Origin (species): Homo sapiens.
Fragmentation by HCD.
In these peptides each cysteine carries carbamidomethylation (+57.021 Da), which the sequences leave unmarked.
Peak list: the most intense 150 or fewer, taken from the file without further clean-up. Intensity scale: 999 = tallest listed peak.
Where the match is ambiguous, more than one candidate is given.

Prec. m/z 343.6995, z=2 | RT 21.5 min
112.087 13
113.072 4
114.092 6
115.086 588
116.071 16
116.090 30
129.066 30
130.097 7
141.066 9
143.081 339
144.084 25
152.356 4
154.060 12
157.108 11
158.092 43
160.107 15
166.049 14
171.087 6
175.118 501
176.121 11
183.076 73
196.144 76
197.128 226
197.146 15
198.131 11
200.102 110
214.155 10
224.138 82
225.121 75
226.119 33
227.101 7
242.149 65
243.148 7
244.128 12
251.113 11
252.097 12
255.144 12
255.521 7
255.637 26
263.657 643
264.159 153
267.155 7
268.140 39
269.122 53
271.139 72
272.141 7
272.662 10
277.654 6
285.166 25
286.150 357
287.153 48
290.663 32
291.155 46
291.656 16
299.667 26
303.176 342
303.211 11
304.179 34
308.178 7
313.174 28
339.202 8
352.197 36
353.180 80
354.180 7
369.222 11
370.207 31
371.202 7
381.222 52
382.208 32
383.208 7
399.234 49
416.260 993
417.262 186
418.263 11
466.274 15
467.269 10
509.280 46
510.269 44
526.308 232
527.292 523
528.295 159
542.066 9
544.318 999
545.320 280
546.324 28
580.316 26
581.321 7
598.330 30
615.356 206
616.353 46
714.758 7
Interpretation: AAQLQR (confidence 0.99)
Error: -3.9 ppm
Matched intensity: 74%
Backbone bonds with an ion: 5 of 5
Stretches of unproven order: none
Labelled peaks: 544.32 y4, 416.26 y3, 115.09 a2, 527.29 y4-NH3, 175.12 y1, 286.15 y2-NH3, 303.18 y2, 143.08 b2, 545.32 y4 isotope, 526.31 y4-H2O, 615.36 y5, 417.26 y3 isotope, 528.30 y4-NH3 isotope, 200.10 internal-AQ, 271.14 b3, 242.15 internal-QL, 399.23 y3-NH3, 287.15 y2-NH3 isotope, 158.09 y1-NH3, 304.18 y2 isotope, 370.21 internal-QLQ, 116.09 a2 isotope, 598.33 y5-NH3, 546.32 y4 2nd isotope, 299.67 y5-NH3²⁺, 144.08 b2 isotope, 285.17 y2-H2O, 112.09 imm. R-NH3, 418.26 y3 2nd isotope, 176.12 y1 isotope, 157.11 y1-H2O, 272.66 y4²⁺, 214.16 internal-QL-CO, 308.18 y5²⁺, 272.14 b3 isotope